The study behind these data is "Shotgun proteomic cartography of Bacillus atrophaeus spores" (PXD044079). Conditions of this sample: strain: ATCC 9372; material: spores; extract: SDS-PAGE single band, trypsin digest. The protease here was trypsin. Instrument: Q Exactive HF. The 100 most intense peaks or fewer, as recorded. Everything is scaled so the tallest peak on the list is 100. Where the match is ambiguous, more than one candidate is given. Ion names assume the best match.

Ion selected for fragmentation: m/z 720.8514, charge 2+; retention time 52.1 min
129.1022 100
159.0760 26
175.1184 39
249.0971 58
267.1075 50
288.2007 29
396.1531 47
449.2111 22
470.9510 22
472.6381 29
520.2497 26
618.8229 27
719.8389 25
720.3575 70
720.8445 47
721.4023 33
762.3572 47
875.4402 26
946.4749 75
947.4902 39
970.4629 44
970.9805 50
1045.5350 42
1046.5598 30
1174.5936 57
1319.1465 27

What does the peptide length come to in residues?
Its length is 12 residues.

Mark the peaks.
y1: 175.1184
b2-H2O: 249.0971
b2: 267.1075
y2: 288.2007
b3: 396.1531
prec^2: 720.8445
y6: 762.3572
y7: 875.4402
y8: 946.4749
y9: 1045.5350
y10: 1174.5936

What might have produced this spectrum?
EHEVAISEEELR
Conf.: 0.99

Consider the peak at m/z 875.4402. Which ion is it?
For m/z 875.4402, the assignment is y7: the last 7 residues (ISEEELR), charge 1+.

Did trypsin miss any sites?
No missed sites.

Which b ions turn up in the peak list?
b2 and b3.

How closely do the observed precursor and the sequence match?
The calculated m/z is 720.8519, so the error is -0.7 ppm.